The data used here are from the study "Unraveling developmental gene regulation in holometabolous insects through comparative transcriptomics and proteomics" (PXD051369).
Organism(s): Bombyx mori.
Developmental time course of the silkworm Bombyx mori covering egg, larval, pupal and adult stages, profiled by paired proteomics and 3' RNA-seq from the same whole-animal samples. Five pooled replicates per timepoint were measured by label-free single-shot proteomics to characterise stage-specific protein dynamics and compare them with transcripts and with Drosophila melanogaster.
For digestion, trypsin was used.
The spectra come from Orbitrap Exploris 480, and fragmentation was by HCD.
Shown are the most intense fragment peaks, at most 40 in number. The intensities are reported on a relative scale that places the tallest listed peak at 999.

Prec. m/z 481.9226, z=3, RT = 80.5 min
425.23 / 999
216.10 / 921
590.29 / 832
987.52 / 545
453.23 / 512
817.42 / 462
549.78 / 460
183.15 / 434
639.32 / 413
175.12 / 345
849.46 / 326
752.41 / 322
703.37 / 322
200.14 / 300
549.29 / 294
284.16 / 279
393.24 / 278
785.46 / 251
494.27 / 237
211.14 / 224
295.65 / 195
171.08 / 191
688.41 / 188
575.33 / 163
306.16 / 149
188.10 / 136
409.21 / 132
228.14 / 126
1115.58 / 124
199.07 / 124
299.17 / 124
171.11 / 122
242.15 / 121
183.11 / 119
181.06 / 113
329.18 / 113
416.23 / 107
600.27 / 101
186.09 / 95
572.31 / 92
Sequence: TNIQGLNIHFMR, 0.99
PTMs: none; Precursor error: +0.5 ppm; Share of listed intensity explained: 57%; Bonds covered: 9 of 11; Order not fixed by the main ion series: T1-N2, G5-L6
Ion assignments:
425.23 / 999 = ?
216.10 / 921 = b2+
590.29 / 832 = y4+
987.52 / 545 = y8+
453.23 / 512 = y3+
817.42 / 462 = y6+
549.78 / 460 = y9-NH3++
183.15 / 434 = ?
639.32 / 413 = ?
175.12 / 345 = y1+
849.46 / 326 = ?
752.41 / 322 = ?
703.37 / 322 = y5+
200.14 / 300 = int(NI-CO)
549.29 / 294 = ?
284.16 / 279 = ?
393.24 / 278 = ?
785.46 / 251 = ?
494.27 / 237 = y8++
211.14 / 224 = ?
295.65 / 195 = y4++
171.08 / 191 = ?
688.41 / 188 = ?
575.33 / 163 = ?
306.16 / 149 = y2+
188.10 / 136 = a2+
409.21 / 132 = y6++
228.14 / 126 = int(NI)
1115.58 / 124 = y9+
199.07 / 124 = b2-NH3+
299.17 / 124 = int(IQG)
171.11 / 122 = int(GL)
242.15 / 121 = int(IQ)
183.11 / 119 = ?
181.06 / 113 = ?
329.18 / 113 = b3+
416.23 / 107 = ?
600.27 / 101 = ?
186.09 / 95 = int(QG)
572.31 / 92 = ?